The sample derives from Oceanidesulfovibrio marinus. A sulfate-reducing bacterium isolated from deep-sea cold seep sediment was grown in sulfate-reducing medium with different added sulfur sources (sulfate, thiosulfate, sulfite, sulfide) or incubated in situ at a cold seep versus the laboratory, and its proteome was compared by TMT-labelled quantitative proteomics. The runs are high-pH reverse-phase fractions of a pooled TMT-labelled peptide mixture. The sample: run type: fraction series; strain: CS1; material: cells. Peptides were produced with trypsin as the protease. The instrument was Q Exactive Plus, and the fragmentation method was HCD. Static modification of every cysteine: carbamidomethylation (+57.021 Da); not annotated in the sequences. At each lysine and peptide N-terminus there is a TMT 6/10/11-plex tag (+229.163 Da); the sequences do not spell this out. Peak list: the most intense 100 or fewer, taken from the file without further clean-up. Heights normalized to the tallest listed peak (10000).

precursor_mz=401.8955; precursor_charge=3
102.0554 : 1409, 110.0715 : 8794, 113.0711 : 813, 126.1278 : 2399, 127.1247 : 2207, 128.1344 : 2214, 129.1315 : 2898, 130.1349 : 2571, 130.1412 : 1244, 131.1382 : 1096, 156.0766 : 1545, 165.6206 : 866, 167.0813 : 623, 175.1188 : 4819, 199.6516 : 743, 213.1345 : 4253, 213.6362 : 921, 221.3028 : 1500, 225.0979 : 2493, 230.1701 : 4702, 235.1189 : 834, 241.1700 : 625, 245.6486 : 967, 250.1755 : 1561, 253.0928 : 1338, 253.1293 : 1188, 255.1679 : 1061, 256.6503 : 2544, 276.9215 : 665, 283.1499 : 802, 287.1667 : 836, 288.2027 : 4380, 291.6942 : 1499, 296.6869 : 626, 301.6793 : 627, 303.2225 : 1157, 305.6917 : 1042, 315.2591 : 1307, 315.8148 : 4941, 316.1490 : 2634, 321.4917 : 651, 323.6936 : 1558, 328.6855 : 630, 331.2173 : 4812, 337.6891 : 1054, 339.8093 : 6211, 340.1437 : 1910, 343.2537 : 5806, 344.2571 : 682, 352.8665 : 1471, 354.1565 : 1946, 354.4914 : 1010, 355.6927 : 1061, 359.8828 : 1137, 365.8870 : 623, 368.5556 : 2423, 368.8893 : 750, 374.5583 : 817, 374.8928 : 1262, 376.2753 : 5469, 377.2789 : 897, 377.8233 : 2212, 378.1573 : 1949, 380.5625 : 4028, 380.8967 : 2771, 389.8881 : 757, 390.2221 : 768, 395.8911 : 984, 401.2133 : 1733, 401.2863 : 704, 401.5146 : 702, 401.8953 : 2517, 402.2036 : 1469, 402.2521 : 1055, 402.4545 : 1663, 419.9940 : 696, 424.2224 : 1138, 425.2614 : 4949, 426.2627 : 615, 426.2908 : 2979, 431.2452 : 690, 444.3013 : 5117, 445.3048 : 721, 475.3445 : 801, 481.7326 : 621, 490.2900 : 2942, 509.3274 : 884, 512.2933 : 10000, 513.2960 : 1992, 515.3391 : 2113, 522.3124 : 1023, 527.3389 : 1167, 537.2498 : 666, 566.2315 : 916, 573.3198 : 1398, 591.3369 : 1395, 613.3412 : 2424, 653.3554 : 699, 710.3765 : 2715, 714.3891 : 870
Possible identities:
1. LM[+15.9949]TTSHIR: 99%
Mods: oxidation on M2
Elemental formula: C48[13C]4H91N14[15N]O15S
Calculated monoisotopic mass: 1202.6644 Da
Cleavages seen: 7 of 7
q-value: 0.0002
Protein: Dissimilatory-type sulfite reductase subunit beta (dsrB, A0A6P1ZKV4)
Species: Oceanidesulfovibrio marinus
Neutral mass: 1202.665 Da
Identified fragments:
* 110.07 = Imm-H
* 126.13 = reporter
* 127.12 = reporter
* 128.13 = reporter
* 129.13 = reporter
* 130.13 = reporter
* 130.14 = reporter
* 131.14 = reporter
* 175.12 = y1
* 213.13 = y3^2
* 213.64 = y3^2 13C
* 230.17 = tag ion
* 256.65 = y4^2
* 288.20 = y2
* 315.26 = a1
* 343.25 = b1
* 344.26 = b1 13C
* 380.56 = parent-64^3
* 380.90 = parent-64^3 13C
* 395.89 = parent-18^3
* 401.90 = parent^3
* 425.26 = y3
* 426.26 = y3 13C
* 426.29 = b2-64
* 490.29 = b2
* 512.29 = y4
* 513.30 = y4 13C
* 527.34 = b3-64
* 591.34 = b3
* 613.34 = y5
* 714.39 = y6